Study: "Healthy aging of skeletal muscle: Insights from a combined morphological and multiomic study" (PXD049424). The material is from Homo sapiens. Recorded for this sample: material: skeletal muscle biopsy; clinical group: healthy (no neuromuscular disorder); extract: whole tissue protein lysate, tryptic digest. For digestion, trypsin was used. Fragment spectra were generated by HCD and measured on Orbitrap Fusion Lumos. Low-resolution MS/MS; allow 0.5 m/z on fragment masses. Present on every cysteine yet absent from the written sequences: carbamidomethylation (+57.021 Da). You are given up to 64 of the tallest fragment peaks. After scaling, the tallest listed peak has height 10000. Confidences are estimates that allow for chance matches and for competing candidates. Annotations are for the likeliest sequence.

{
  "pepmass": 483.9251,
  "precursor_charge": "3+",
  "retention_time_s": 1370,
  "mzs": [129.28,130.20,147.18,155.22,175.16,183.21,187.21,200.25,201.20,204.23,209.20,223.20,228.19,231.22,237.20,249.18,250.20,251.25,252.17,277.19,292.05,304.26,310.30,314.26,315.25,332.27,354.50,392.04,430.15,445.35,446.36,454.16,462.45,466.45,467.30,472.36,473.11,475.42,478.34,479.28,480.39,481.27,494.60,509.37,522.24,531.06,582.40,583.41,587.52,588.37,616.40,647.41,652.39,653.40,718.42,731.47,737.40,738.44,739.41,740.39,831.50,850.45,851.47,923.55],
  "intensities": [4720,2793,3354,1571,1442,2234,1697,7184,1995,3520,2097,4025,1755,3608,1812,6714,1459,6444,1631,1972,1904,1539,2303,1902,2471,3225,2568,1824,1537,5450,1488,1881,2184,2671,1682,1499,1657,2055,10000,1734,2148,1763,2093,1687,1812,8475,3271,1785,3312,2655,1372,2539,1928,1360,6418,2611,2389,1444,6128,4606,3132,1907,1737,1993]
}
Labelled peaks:
  147.18 y(1)+
  187.21 y(2)-NH3+
  204.23 y(2)+
  223.20 y(4)++
  249.18 a(2)+
  277.19 b(2)+
  314.26 y(3)-H2O+
  315.25 y(3)-NH3+
  332.27 y(3)+
  445.35 y(4)+
  446.36 y(4)+ iso1
  462.45 y(8)++
  478.34 p-H2O+++
  531.06 y(9)++
  582.40 y(5)+
  587.52 y(10)++
  737.40 b(6)-H2O+
  738.44 b(6)-H2O+ iso1
  850.45 b(7)-H2O+
  923.55 y(8)+
Candidate peptides: {"EFLHNNLHLQGK": "near certain"}
PTMs: none | Precursor mass error: +0.7 ppm | Share of listed intensity explained: 39% | Cleavages seen: 8 of 11 | From protein: Ryanodine receptor 1 (RYR1, P21817) | Residues: 3551-3562 | Organism: Homo sapiens | Observed mass: 1448.753 Da | Order taken from the database: E1-F2, N5-L7